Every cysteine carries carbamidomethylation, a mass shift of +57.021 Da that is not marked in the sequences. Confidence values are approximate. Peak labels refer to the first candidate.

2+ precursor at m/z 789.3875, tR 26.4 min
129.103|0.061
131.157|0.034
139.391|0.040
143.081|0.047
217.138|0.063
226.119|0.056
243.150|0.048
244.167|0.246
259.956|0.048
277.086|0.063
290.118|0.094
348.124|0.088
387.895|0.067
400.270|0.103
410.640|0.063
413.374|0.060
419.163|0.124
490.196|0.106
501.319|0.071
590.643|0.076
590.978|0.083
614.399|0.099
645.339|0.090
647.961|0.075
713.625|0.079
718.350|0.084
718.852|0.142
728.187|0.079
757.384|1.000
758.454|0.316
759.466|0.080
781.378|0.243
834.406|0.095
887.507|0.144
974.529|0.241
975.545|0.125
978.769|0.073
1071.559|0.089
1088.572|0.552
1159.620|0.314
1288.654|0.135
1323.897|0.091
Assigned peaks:
244.167 → y2 +PK
400.270 → y3 +R
501.319 → y4 +T
614.399 → y5 +L
758.454 → y7 +GS
887.507 → y8 +E
974.529 → y9 +S
1088.572 → y10 +N
1159.620 → y11 +A
1288.654 → y12 +E
718.350 → y13^2 +M(ox)
143.081 → b2 +AA
290.118 → b3 +M(ox)
419.163 → b4 +E
490.196 → b5 +A
129.103 → y1-H2O
1071.559 → y10-NH3
226.119 → b3-CH4SO
757.384 → precursor-CH4SO^2
277.086 → internal-M(ox)E
348.124 → internal-AM(ox)E
718.852 → y13^2 isotope
Ranking:
#1 AAM(ox)EANSEGSLTRPK (99%)
Mods: oxidation on M3
Chemical formula: C63H108N20O25S
Matched intensity: 72%
Source protein: Complexin-1 (CPLX1, O14810)

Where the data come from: Sample: Homo sapiens. The experiment used HCD for fragmentation.